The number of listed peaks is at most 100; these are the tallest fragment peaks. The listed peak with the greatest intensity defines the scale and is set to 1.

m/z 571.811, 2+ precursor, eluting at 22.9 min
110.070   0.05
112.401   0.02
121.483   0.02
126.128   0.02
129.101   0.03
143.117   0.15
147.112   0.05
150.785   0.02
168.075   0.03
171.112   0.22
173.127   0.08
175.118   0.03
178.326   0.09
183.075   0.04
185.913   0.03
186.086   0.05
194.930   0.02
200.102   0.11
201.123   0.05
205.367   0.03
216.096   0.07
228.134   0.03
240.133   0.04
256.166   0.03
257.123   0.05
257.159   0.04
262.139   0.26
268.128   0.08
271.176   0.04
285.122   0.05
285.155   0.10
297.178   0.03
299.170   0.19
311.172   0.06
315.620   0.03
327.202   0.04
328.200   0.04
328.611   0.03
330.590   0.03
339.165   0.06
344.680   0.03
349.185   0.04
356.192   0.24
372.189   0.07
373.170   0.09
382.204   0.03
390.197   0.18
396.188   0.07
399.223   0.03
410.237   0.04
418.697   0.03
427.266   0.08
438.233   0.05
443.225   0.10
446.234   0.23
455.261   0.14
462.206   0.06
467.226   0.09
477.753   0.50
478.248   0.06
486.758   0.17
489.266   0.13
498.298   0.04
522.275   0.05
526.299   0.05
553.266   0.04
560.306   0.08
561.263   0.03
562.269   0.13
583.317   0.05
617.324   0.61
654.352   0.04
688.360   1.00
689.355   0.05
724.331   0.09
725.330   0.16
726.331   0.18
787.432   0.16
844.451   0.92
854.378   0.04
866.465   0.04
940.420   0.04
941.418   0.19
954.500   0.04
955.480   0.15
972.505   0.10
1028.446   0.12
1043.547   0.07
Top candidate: VAQGVAGAVQDK
Match probability: 99%
PTMs: none; Formula: C48H83N15O17; Calculated mass: 1141.6091 Da; Matched intensity: 69%; Residues the ladder does not order: none
Assignments: 147.112 -> y1; 262.139 -> y2; 390.197 -> y3; 489.266 -> y4; 560.306 -> y5; 617.324 -> y6; 688.360 -> y7; 344.680 -> y7++; 787.432 -> y8; 844.451 -> y9; 972.505 -> y10; 486.758 -> y10++; 1043.547 -> y11; 522.275 -> y11++; 171.112 -> b2; 299.170 -> b3; 356.192 -> b4; 455.261 -> b5; 526.299 -> b6; 583.317 -> b7; 654.352 -> b8; 129.101 -> y1-H2O; 372.189 -> y3-H2O; 373.170 -> y3-NH3; 954.500 -> y10-H2O; 955.480 -> y10-NH3; 477.753 -> y10-H2O++; 478.248 -> y10-NH3++; 339.165 -> b4-NH3; 438.233 -> b5-NH3; 143.117 -> a2; 271.176 -> a3; 328.200 -> a4; 427.266 -> a5; 498.298 -> a6; 186.086 -> int QG; 200.102 -> int AQ; 228.134 -> int VQ; 257.123 -> int AQG; 285.155 -> int QGV

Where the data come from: Species listed for the study: Yarrowia lipolytica and Rhodotorula toruloides. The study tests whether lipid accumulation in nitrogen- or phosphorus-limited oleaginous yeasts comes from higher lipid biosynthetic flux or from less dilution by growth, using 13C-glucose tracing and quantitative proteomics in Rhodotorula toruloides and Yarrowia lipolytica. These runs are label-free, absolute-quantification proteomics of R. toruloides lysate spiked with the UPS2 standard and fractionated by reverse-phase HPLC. Sample details: strain: IFO0880; material: cells; method: label-free data-dependent acquisition, Orbitrap Fusion Lumos. Protease used: trypsin. Frag. method: HCD.